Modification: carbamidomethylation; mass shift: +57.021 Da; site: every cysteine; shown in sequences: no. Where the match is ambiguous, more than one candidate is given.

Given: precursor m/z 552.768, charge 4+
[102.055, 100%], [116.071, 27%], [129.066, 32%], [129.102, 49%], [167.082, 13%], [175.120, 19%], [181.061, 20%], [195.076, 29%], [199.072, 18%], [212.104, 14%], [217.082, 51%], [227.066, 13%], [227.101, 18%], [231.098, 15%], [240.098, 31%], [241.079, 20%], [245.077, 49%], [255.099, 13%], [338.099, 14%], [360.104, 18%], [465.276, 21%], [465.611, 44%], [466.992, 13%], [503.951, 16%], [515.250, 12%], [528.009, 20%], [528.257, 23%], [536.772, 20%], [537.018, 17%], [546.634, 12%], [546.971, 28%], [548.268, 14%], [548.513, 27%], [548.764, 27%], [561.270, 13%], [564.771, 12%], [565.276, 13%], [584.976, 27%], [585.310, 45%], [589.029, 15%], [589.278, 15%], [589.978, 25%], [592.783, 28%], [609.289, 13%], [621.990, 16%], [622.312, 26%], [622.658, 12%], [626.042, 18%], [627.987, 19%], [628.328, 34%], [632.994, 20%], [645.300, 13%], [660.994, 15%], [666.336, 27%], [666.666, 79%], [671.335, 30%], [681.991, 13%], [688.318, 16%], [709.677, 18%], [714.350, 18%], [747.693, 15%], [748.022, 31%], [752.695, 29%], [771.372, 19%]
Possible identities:
  KQQLGSEGYHEM(ox)GTKGGQTR [uncertain, 60%]
Explained peaks: 102.06: imm(E), 175.12: y1, 548.27: precursor-H2O++++, 548.51: precursor-NH3++++, 548.76: precursor-NH3++++ 13C, 564.77: b10++, 565.28: b10++ 13C, 609.29: y11++

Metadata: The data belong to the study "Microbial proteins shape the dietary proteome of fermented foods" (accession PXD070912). The sample: material: tempeh; extract: SDS lysate, S-Trap tryptic peptides. Proteolytic enzyme: trypsin. The instrument was Orbitrap Exploris 480, and the fragmentation method was HCD.